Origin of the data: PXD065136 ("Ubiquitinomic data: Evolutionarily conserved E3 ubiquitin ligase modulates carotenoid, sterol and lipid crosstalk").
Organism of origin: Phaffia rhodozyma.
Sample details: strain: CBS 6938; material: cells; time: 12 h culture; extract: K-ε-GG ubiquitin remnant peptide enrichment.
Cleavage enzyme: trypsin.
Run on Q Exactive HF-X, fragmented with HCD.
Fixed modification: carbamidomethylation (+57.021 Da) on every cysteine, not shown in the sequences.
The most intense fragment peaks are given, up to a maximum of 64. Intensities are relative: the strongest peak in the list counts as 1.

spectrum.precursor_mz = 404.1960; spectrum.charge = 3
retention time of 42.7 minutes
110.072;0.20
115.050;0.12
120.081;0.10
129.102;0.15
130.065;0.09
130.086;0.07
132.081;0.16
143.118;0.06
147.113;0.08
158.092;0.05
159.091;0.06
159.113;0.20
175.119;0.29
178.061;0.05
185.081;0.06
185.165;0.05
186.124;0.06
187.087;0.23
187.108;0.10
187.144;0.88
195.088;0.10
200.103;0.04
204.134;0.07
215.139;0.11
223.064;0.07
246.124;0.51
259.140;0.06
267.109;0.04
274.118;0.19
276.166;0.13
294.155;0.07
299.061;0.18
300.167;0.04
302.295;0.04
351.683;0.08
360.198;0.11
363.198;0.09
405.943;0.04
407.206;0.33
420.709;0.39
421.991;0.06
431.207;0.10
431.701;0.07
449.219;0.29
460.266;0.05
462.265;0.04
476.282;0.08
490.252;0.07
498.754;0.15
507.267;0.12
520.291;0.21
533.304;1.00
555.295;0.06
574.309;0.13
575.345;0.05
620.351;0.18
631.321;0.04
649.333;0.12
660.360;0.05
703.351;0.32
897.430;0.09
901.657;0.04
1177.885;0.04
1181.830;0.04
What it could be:
* GK(gg)MMEIMTR 99%
PTMs: a diglycine remnant of ubiquitin on K2
Elemental formula: C48H87N15O15S3
Explained intensity: 15%
Cleavages seen: 7 of 8
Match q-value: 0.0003
Protein: Small ribosomal subunit protein eS1 (RPS1, A0A0F7SNW6)
Location: 166-174
Protein's organism: Phaffia rhodozyma
Order not shown by the fragments: G1-K2
Peak annotations:
158.092: y1-NH3
175.119: y1
259.140: y2-NH3
276.166: y2
300.167: b2
407.206: y3
431.207: b3
520.291: y4
631.321: y5-H2O
649.333: y5
Another precursor seems to contribute: TLVGHENWVR [z=3] - b2 215.139, y3 460.266, y4 574.309, y5 703.351, y7 897.430